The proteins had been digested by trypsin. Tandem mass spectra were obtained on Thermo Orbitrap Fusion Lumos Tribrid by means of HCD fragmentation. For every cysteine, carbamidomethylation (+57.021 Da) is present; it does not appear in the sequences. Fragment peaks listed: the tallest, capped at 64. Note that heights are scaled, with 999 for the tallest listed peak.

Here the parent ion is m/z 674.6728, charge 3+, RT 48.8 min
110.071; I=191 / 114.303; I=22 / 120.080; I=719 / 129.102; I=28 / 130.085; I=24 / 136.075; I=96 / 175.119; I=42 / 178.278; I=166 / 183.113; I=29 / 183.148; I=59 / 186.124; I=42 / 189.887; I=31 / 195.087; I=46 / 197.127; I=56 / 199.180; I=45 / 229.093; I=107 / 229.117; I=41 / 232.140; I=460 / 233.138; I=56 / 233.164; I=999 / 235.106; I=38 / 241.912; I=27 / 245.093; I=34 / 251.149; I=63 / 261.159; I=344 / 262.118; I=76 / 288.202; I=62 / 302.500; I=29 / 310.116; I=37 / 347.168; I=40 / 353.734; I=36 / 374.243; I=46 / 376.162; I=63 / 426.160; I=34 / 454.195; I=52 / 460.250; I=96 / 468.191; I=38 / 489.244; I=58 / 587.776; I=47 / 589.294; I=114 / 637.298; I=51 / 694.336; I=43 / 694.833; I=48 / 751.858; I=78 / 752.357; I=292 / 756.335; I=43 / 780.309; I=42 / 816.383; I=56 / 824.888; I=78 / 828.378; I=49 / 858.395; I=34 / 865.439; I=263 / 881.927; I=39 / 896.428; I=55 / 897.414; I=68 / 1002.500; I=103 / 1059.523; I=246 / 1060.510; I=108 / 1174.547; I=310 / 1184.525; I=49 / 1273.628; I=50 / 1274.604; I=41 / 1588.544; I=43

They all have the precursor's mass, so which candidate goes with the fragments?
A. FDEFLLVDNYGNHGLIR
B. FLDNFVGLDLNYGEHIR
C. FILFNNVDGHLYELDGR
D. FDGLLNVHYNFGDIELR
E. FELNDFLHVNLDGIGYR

The answer is C, FILFNNVDGHLYELDGR.

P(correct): 0.99
Marked peaks:
m/z 175.119: y1
m/z 232.140: y2
m/z 347.168: y3
m/z 460.250: y4
m/z 589.294: y5
m/z 752.357: y6
m/z 865.439: y7
m/z 1002.500: y8
m/z 1059.523: y9
m/z 1174.547: y10
m/z 587.776: y10^2+
m/z 1273.628: y11
m/z 694.336: y12^2+
m/z 824.888: y14^2+
m/z 261.159: b2
m/z 374.243: b3
m/z 816.383: y14-17^2+
m/z 233.164: a2
m/z 195.087: GH internal
m/z 229.093: NN internal
m/z 229.117: LD internal
m/z 251.149: HL internal
m/z 262.118: FN internal
m/z 310.116: DGH internal
m/z 376.162: FNN internal
m/z 489.244: LFNN internal
m/z 110.071: H immonium
m/z 120.080: F immonium
m/z 136.075: Y immonium
m/z 694.833: y12^2+ isotope